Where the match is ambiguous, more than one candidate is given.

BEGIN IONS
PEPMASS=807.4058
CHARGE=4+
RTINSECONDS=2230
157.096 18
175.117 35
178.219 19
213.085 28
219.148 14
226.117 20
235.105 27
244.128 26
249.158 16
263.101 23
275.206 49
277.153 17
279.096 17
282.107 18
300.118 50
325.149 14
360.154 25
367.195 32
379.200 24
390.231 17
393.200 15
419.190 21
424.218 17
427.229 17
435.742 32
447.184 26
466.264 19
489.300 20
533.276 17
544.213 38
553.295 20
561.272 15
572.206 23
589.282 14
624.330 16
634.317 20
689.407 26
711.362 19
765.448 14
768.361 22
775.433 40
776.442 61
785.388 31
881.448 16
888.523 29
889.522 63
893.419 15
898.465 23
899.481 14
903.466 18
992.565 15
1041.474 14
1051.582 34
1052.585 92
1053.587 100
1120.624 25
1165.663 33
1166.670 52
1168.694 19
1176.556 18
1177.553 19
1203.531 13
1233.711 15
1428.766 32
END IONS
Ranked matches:
#1 KIHENYIYDFVFDDGHIQNIYLVDKK: 90%
Matched intensity: 19% | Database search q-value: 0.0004 | Organism: Flavobacterium johnsoniae | Observed mass: 3225.594 Da | Residues whose order the peaks leave open: K1-Y6, Y8-D9, F10-F12, D13-H16, N19-I20, Y21-L22
Fragment annotation: {"y2": 275.206, "y3": 390.231, "y4": 489.300, "y6": 765.448, "y8": 992.565, "y9": 1120.624, "y10": 1233.711, "y14^3": 553.295, "b6": 785.388, "b6^2": 393.200, "b7": 898.465, "b9": 1176.556, "b6-17": 768.361, "b7-17": 881.448, "b9 M+1": 1177.553}

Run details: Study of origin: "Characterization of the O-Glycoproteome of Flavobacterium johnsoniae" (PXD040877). The sample originates from Flavobacterium johnsoniae UW101. Conditions of this sample: strain: UW101; material: soluble fraction; extract: SDS-PAGE gel bands, trypsin digest. The digestion used trypsin. For these measurements the instrument was Orbitrap Fusion Lumos.